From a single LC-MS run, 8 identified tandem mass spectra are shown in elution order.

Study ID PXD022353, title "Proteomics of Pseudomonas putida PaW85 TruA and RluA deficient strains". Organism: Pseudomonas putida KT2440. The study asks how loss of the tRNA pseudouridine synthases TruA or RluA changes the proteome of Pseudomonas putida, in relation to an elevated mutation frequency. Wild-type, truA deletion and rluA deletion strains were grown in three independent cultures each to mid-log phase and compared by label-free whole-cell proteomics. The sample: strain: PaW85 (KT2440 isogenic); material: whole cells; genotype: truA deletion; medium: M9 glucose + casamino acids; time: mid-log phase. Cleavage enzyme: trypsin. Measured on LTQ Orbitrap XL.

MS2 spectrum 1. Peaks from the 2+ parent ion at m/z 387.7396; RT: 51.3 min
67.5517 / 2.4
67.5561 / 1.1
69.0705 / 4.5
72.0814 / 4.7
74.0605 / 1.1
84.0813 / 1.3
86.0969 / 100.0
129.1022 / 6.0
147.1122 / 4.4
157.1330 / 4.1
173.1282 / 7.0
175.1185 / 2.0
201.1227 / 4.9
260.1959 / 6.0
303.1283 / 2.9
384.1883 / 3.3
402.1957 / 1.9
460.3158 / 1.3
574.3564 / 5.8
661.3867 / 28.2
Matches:
1) ISNTVLK (confidence 0.99)
Explained intensity: 91% | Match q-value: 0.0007 | Protein match: Outer-membrane porin D (oprQ, Q88R66) | Residues: 134-140
Peak identities:
imm V	72.0814
imm T	74.0605
imm K-NH3	84.0813
imm L/I	86.0969
y1-H2O	129.1022
y1	147.1122
a2	173.1282
b2	201.1227
y2	260.1959
SNT internal	303.1283
SNTV internal	402.1957
y4	460.3158
y5	574.3564
y6	661.3867

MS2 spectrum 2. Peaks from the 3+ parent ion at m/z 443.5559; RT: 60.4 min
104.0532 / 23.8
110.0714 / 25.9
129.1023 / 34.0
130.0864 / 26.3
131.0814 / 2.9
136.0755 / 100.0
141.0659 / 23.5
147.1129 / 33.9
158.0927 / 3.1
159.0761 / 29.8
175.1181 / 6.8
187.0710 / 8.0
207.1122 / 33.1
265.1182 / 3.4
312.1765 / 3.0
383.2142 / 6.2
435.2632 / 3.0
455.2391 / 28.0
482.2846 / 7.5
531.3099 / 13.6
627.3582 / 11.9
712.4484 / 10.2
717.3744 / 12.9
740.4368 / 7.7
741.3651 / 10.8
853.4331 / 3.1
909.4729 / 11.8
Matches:
1) YANAPAMQVAHR (confidence 0.90)
Explained intensity: 51% | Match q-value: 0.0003 | Protein match: Formate-dependent phosphoribosylglycinamide formyltransferase (purT, Q88MW1) | Residues: 44-55
Peak identities:
imm M	104.0532
imm H	110.0714
imm Y	136.0755
y1-NH3	158.0927
y1	175.1181
a2	207.1122
y2	312.1765
y3	383.2142
y8++	455.2391
y4	482.2846
y8	909.4729

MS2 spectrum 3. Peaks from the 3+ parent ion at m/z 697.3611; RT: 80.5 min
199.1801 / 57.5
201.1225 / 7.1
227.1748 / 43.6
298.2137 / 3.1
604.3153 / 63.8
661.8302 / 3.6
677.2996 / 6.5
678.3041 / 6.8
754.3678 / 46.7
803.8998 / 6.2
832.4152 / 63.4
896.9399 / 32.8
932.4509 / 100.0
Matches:
1) LLAEGVNADGIHGDRPQATR (confidence 0.90)
Explained intensity: 95% | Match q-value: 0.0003 | Protein match: DEAD-box ATP-dependent RNA helicase RhpA (rhlE-I, Q88DQ7) | Residues: 264-283
Peak identities:
a2	199.1801
b2	227.1748
b3	298.2137
y11++	604.3153
y12++	661.8302
y14++	754.3678
y15++	803.8998
y16++	832.4152
y17++	896.9399
y18++	932.4509

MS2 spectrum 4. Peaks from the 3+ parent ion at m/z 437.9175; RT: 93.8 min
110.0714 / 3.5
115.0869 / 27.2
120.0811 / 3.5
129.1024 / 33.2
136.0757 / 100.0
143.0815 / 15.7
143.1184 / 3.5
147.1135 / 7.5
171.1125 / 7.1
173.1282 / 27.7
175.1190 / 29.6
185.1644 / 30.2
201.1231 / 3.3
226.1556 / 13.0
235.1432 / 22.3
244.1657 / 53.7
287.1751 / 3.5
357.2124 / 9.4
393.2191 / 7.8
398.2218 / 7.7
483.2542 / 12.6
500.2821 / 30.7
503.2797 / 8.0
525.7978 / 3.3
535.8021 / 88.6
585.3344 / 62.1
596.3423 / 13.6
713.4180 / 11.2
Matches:
1) AAVATLPDRLER (confidence 0.99)
Explained intensity: 43% | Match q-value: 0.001 | Protein match: Chemotaxis protein (PP_4331, Q88EX1) | Residues: 72-83
Peak identities:
a2	115.0869
b2	143.0815
AV-CO internal	143.1184
AV internal	171.1125
y1	175.1190
y4++	287.1751
y6++	393.2191
y8++	500.2821
y9++	535.8021
y10++	585.3344

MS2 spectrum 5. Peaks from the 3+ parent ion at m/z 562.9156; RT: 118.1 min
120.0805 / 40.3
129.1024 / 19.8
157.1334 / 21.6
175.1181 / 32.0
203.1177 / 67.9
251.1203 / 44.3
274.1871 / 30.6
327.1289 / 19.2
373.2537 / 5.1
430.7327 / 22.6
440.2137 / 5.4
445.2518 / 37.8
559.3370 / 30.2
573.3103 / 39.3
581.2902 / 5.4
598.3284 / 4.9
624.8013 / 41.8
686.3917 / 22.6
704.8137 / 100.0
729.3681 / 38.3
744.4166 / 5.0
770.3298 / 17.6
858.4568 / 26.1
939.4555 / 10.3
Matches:
1) FMC[Carbamidomethyl]SWDTEEARVR (confidence 0.99)
Explained intensity: 49% | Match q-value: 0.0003 | Protein match: L-threonine aldolase (ltaE, Q88R13) | Residues: 322-334
Peak identities:
imm F	120.0805
y1	175.1181
a2	251.1203
y2	274.1871
y7++	430.7327
y9++	581.2902
y10++	624.8013
y11++	704.8137
y12++	770.3298

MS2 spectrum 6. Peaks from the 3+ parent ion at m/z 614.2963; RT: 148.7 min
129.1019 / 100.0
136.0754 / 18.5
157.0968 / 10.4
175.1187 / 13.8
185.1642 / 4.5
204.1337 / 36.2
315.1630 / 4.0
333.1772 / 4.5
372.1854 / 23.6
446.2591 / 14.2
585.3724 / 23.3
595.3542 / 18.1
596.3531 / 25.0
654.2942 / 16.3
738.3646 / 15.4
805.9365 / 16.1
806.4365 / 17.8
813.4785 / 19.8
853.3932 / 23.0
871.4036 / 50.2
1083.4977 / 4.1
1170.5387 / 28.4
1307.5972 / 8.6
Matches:
1) VGLTYHSMVDYELEGK (confidence 0.99)
Explained intensity: 67% | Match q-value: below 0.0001 | Protein match: Long-chain fatty acid transporter (PP_1689, Q88M85) | Residues: 220-235
Peak identities:
a2	129.1019
imm Y	136.0754
b2	157.0968
y2	204.1337
y3-H2O	315.1630
y3	333.1772
y4	446.2591
y11++	654.2942
y6	738.3646
y7	853.3932
y15++	871.4036
y9	1083.4977
y10	1170.5387
y11	1307.5972

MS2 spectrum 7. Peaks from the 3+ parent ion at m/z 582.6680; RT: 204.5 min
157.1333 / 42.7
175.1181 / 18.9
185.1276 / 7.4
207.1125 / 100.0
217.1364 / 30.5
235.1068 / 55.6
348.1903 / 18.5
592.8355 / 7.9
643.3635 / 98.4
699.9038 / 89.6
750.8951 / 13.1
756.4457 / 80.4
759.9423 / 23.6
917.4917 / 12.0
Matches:
1) SFLITEALRGEGALLR (confidence 0.90)
Explained intensity: 87% | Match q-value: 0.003 | Protein match: L-aspartate oxidase (nadB, Q88MZ2) | Residues: 255-270
Peak identities:
AL-CO internal	157.1333
y1	175.1181
AL internal	185.1276
a2	207.1125
b2	235.1068
b3	348.1903
y11++	592.8355
y12++	643.3635
y13++	699.9038
y14++	756.4457

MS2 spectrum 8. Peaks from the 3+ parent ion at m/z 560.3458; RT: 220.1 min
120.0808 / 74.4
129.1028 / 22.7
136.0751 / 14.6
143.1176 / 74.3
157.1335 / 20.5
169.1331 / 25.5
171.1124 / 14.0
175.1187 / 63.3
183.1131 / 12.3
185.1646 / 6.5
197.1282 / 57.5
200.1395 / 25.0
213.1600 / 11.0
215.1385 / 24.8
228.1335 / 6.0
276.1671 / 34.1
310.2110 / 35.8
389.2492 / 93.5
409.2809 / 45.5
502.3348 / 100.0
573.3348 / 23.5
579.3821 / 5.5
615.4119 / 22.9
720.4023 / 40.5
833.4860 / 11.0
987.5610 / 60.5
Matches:
1) GLPVLVIGGGSNLLLTR (confidence 0.99)
Explained intensity: 76% | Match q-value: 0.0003 | Protein match: UDP-N-acetylenolpyruvoylglucosamine reductase (murB, Q88LM5) | Residues: 46-62
Peak identities:
a2	143.1176
PV-CO internal	169.1331
b2	171.1124
y1	175.1187
VL-CO internal	185.1646
PV internal	197.1282
NL-CO internal	200.1395
VL internal	213.1600
LT internal	215.1385
NL internal	228.1335
y2	276.1671
LPV internal	310.2110
y3	389.2492
PVLV internal	409.2809
y4	502.3348
b6	579.3821
y5	615.4119
y10	987.5610